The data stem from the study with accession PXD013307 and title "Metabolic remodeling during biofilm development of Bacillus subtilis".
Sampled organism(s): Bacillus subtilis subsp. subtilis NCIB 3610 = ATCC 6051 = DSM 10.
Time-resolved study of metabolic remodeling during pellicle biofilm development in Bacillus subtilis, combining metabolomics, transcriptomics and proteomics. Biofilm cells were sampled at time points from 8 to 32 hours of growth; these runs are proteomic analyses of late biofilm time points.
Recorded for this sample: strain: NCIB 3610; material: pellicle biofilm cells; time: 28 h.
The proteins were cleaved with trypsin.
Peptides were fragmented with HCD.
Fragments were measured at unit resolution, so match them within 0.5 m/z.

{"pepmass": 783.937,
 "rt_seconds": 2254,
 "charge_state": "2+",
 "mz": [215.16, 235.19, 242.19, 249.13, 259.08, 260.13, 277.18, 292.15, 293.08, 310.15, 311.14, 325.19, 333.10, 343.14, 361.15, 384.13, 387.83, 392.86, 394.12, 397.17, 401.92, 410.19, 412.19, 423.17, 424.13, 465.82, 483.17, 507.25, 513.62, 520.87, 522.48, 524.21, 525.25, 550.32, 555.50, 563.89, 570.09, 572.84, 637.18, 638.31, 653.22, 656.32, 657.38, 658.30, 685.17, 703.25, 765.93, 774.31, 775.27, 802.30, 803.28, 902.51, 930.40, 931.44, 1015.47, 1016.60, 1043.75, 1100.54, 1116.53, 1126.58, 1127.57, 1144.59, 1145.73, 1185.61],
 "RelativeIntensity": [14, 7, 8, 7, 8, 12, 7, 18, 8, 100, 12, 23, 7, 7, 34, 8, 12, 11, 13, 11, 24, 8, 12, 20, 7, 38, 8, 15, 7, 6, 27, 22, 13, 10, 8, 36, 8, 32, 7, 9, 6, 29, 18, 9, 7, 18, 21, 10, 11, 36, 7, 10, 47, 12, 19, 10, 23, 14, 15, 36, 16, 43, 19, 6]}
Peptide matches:
  GFRPGSTVQLTIYK [firm]
Calculated monoisotopic mass: 1565.8566 Da | Source protein: Uncharacterized protein YrpD (yrpD, O05411) | Protein's organism: Bacillus subtilis | Residues the ladder does not order: G1-R3, G5-S6, Y13-K14
Peak assignments:
310.15 → y_2
930.40 → b_9
1144.59 → b_11
465.82 → b_9(2+)
802.30 → b_8
1126.58 → b_11-H2O
361.15 → b_3
572.84 → b_11(2+)
524.21 → y_4
423.17 → y_3
1145.73 → b_11 M+1
1015.47 → a_10
703.25 → b_7
292.15 → y_2-H2O
1116.53 → a_11
507.25 → y_4-NH3
931.44 → b_9 M+1
483.17 → y_8(2+)
555.50 → y_10(2+)
685.17 → b_7-H2O
803.28 → b_8 M+1
424.13 → y_3 M+1
333.10 → a_3
343.14 → b_3-H2O